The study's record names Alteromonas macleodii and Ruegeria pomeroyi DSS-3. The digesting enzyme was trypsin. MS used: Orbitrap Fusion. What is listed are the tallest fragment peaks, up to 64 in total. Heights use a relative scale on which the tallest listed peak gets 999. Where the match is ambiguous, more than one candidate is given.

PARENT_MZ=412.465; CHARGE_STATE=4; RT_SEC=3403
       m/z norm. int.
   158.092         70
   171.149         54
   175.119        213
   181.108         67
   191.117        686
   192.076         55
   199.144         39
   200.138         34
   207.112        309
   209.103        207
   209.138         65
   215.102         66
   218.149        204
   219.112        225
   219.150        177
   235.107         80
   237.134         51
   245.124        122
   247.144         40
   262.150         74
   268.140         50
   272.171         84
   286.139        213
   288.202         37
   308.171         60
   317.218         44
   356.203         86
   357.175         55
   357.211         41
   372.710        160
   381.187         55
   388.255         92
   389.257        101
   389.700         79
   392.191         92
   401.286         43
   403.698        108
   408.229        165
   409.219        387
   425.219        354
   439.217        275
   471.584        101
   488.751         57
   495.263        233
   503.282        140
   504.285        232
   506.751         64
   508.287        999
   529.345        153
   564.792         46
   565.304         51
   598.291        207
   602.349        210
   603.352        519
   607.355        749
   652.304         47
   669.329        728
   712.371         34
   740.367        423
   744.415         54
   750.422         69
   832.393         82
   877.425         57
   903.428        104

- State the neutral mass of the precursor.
  The value is 1645.831 Da, the product of (m/z − 1.00728) and 4.

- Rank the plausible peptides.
  YAQRPTDAHVVFSR
Conf.: 0.99

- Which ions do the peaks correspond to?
  y4 = 508.287, y5 = 607.355, y3 = 409.219, a2 = 207.112, y13(3+) = 495.263, y1 = 175.119, y7(2+) = 408.229, y6(2+) = 372.710, y2-17 = 245.124, b8 = 903.428, y12(3+) = 471.584, y3-17 = 392.191, int(AQR) = 356.203, b7 = 832.393, b2 = 235.107, y2 = 262.150, y1-17 = 158.092, int(AHV) = 308.171, y6 = 744.415, y10(2+) = 564.792

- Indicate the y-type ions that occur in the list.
  y1, y2, y3, y4, y5, y6, y7, y10, y12 and y13.